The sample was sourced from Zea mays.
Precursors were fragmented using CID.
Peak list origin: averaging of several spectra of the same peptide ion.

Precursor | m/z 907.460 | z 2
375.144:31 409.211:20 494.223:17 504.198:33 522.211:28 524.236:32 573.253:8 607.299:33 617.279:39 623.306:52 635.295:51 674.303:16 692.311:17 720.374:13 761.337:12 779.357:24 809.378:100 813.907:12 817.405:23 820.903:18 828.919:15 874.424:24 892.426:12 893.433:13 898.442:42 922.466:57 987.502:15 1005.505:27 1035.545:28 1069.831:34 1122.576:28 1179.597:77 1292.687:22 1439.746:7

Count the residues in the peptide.
16 residues long.

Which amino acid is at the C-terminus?
R, arginine.

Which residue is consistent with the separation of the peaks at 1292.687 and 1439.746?
Gap: 147.059 | Match: phenylalanine (F) | Residue mass: 147.068

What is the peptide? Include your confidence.
- TGN[+0.9840]TFLGSLLWVDYAR	99%

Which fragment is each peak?
- 375.144: b4+
- 409.211: y3+
- 494.223: a5+
- 504.198: b5-H2O+
- 522.211: b5+
- 524.236: y4+
- 607.299: a6+
- 617.279: b6-H2O+
- 623.306: y5+
- 635.295: b6+
- 674.303: b7-H2O+
- 692.311: b7+
- 720.374: y12++
- 761.337: b8-H2O+
- 779.357: b8+
- 809.378: y6+
- 874.424: b9-H2O+
- 892.426: b9+
- 893.433: b9+ isotope
- 898.442: p-H2O++
- 922.466: y7+
- 987.502: b10-H2O+
- 1005.505: b10+
- 1035.545: y8+
- 1122.576: y9+
- 1179.597: y10+
- 1292.687: y11+
- 1439.746: y12+